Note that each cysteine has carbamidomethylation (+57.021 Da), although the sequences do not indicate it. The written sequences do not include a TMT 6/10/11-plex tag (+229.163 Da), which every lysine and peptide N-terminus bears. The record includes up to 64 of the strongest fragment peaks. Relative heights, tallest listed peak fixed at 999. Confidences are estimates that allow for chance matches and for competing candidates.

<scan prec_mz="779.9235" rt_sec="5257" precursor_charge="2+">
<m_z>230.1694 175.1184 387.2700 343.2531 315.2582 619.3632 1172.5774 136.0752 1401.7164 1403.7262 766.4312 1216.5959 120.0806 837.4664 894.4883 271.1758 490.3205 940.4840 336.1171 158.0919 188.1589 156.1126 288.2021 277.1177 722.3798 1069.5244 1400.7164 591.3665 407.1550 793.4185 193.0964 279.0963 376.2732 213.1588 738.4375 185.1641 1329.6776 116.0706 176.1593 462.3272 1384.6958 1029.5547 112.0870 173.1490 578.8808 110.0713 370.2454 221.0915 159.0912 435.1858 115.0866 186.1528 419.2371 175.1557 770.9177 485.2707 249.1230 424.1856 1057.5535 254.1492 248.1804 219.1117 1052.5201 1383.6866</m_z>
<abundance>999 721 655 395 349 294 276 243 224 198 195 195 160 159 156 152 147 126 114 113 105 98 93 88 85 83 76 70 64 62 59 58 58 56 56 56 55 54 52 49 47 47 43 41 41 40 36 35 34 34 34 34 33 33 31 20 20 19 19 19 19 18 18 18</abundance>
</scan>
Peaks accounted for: 112.09: imm. R-NH3, 120.08: imm. F, 136.08: imm. Y, 158.09: y1-NH3, 175.12: y1, 185.16: internal VL-CO, 193.10: internal GY-CO, 213.16: internal VL, 219.11: internal FA, 221.09: internal GY, 230.17: intact tag, 249.12: internal FE-CO, 271.18: y2-NH3, 277.12: internal FE, 279.10: internal YD, 288.20: y2, 315.26: a1, 336.12: internal GYD, 343.25: b1, 370.25: y3-NH3, 387.27: y3, 407.16: internal AGYD, 424.19: internal FEF, 435.19: internal GYDV, 462.33: a2, 485.27: y4-NH3, 490.32: b2, 591.37: a3, 619.36: b3, 722.38: y6, 738.44: a4, 766.43: b4, 770.92: precursor-H2O++, 793.42: y7, 837.47: b5, 894.49: b6, 940.48: y8, 1029.55: a7, 1057.55: b7, 1069.52: y9, 1172.58: b8, 1216.60: y10
Assignment: LFEFAGYDVLR (very strong)
PTMs: only the fixed ones | Formula: C72[13C]4H112N15[15N]O19 | Error: -4.5 ppm | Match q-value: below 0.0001 | Protein: Arginine--tRNA ligase, cytoplasmic (Rars1, Q9D0I9) | Location: 224-234

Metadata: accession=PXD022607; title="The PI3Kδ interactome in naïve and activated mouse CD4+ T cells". Sample: Mus musculus. Recorded for this sample: material: CD4+ T cell blasts; extract: streptavidin affinity purification; mixed: p110δ-AviTag vs control pull-down, unstimulated vs TCR-stimulated. Digestion: trypsin. Instrument: Q Exactive Plus, HCD.